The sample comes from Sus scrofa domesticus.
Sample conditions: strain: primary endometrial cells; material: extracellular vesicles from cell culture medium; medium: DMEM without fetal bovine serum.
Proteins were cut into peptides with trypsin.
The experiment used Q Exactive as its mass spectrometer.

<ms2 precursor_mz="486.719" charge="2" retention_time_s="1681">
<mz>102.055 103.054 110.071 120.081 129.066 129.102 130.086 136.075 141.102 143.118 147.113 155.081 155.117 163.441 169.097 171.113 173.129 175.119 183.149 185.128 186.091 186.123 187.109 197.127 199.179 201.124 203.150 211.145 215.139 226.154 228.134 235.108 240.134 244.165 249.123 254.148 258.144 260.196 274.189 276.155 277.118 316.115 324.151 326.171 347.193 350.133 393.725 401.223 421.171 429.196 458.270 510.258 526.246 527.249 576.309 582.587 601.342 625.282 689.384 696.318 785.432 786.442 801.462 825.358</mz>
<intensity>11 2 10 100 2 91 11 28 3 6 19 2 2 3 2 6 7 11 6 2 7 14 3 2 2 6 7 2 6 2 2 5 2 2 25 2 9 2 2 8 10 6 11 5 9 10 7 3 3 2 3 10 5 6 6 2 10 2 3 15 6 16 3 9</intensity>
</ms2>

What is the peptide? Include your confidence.
- FEADYAEK: 0.99

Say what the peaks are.
147.113 -> y1 | 276.155 -> y2 | 347.193 -> y3 | 510.258 -> y4 | 625.282 -> y5 | 696.318 -> y6 | 825.358 -> y7 | 277.118 -> b2 | 129.102 -> y1-H2O | 130.086 -> y1-NH3 | 258.144 -> y2-H2O | 249.123 -> a2 | 235.108 -> int YA | 316.115 -> int EAD | 350.133 -> int ADY | 421.171 -> int ADYA | 102.055 -> imm. E | 120.081 -> imm. F | 136.075 -> imm. Y